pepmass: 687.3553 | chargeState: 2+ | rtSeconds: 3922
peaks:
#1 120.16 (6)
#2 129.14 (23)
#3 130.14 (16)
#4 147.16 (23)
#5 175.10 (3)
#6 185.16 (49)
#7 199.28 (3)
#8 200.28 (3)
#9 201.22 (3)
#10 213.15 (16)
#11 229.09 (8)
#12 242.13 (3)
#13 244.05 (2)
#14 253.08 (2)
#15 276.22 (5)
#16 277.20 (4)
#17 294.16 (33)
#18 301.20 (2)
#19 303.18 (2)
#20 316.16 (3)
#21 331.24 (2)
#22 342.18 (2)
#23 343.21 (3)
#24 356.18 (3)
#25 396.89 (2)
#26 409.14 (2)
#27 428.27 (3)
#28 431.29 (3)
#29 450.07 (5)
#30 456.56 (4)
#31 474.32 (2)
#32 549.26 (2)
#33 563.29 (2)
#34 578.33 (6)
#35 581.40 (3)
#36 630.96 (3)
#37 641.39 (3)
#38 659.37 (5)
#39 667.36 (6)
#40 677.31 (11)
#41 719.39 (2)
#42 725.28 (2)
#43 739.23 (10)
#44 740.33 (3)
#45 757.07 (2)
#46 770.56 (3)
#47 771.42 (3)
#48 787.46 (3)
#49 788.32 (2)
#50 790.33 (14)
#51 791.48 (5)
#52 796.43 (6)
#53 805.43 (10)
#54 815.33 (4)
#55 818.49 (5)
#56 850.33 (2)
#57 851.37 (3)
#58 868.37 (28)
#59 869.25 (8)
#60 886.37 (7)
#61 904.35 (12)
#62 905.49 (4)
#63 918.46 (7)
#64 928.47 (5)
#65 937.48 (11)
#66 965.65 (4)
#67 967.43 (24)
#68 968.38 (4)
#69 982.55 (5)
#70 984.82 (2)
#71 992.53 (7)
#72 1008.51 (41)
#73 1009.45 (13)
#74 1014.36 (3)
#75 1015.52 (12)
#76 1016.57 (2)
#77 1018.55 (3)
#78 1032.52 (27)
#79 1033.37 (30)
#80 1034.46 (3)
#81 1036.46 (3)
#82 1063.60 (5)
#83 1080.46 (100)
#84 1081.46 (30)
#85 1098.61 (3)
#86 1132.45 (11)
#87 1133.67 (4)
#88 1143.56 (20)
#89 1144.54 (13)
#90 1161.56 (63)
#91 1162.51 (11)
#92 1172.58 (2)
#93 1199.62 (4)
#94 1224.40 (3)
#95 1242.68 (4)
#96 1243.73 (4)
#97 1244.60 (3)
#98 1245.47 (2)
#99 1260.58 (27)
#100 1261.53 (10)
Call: IVENIQVFDFK plus a sodium ion in place of a proton (+21.982 Da), site not determined (probable)
Fragment annotation:
1080.46 → b9
1161.56 → y9
185.16 → a2
294.16 → y2
1081.46 → b9 isotope
1032.52 → y8
1260.58 → y10
129.14 → y1-H2O
147.16 → y1
1143.56 → y9-H2O
213.15 → b2
1015.52 → y8-NH3
677.31 → y5
1162.51 → y9 isotope
1261.53 → y10 isotope
805.43 → y6
918.46 → y7
120.16 → Imm-F
796.43 → b7
578.33 → y4
276.22 → y2-H2O
659.37 → y5-H2O
1199.62 → a10
1242.68 → y10-H2O
428.27 → a4
431.29 → y3
787.46 → y6-H2O
342.18 → b3
1016.57 → y8-NH3 isotope

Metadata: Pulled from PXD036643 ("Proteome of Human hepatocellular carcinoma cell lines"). The sample was obtained from Homo sapiens. Proteomic profiling of nine commonly used hepatocellular carcinoma cell lines, with each cell line's digest fractionated by high-pH reversed-phase chromatography into six fractions and analysed by data-dependent LC-MS/MS. The aim is a proteome overview of the cell lines and a spectral library for DIA quantification. The runs here are the six fractions of one replicate of the HCCLM3 cell line. Cells lysed in T-PER with sonication, FASP trypsin digestion, high-pH reversed-phase tip fractionation into six fractions; nanoLC C18 80-min gradient on Orbitrap Fusion Lumos, DDA with HCD and ion-trap MS2. Conditions of this sample: run type: fraction series; strain: HCCLM3; material: cultured cells; health: hepatocellular carcinoma; medium: DMEM with 10% fetal bovine serum; extract: whole-cell lysate tryptic peptides, high-pH reversed-phase fractionated; fraction: 6. Digestion: trypsin. Dissociation method: HCD. Expect fragment mass errors of up to 0.5 m/z.